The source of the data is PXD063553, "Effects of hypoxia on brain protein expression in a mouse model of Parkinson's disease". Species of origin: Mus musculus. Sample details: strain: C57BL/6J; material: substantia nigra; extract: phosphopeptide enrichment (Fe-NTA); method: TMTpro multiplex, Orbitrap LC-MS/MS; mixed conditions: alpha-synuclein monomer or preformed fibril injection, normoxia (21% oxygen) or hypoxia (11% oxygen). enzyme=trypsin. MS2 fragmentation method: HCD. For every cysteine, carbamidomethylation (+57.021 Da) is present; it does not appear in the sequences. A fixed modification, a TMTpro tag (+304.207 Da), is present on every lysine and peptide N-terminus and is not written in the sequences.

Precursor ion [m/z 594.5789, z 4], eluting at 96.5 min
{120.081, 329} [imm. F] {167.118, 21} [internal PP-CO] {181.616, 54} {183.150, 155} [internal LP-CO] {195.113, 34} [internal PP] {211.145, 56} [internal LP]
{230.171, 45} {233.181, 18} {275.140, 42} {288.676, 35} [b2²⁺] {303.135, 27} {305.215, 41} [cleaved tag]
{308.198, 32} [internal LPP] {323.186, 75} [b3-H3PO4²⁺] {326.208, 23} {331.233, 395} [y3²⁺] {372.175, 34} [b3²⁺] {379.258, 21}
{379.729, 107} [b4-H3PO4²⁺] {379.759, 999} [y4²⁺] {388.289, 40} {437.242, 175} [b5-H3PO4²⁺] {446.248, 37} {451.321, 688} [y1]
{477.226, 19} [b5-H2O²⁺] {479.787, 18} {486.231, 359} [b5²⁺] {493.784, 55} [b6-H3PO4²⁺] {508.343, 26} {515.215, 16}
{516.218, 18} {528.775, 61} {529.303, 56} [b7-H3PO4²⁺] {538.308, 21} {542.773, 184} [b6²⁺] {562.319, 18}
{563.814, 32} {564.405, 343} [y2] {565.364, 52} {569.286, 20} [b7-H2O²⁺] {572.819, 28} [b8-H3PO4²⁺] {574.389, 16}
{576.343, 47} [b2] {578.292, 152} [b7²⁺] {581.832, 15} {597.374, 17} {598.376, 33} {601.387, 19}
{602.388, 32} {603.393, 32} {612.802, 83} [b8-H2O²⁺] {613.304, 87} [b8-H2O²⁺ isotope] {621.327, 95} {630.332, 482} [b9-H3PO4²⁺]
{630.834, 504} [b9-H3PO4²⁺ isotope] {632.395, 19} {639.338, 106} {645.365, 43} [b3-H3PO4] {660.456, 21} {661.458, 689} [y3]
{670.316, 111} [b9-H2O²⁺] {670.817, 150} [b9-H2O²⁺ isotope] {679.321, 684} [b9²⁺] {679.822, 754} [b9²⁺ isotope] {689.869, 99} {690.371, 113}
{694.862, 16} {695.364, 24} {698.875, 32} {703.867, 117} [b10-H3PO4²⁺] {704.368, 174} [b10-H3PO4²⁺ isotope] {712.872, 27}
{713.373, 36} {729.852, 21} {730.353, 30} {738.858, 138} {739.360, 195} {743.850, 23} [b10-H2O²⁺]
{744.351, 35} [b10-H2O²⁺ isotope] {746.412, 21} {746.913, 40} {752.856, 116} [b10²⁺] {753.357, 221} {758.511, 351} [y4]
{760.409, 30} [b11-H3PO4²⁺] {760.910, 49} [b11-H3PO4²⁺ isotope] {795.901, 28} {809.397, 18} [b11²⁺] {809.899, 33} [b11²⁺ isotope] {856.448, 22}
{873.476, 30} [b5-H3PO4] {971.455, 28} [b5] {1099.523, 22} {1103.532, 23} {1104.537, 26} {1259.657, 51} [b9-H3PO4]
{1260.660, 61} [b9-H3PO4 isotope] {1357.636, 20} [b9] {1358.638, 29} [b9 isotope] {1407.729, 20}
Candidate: RDS[+79.9663]LDLASDFLPPIK
Confidence: 0.99
Lower-ranked matches: -
Modified residues: phosphorylation on S3
Calculated monoisotopic mass: 2374.2795 Da
Error: +3.0 ppm
Share of listed intensity explained: 81%
Protein match: Aquaporin-4 (Aqp4, A0A5F8MQ17)
Residues: 311-325
Protein's organism: Mus musculus
Measured neutral mass: 2374.286 Da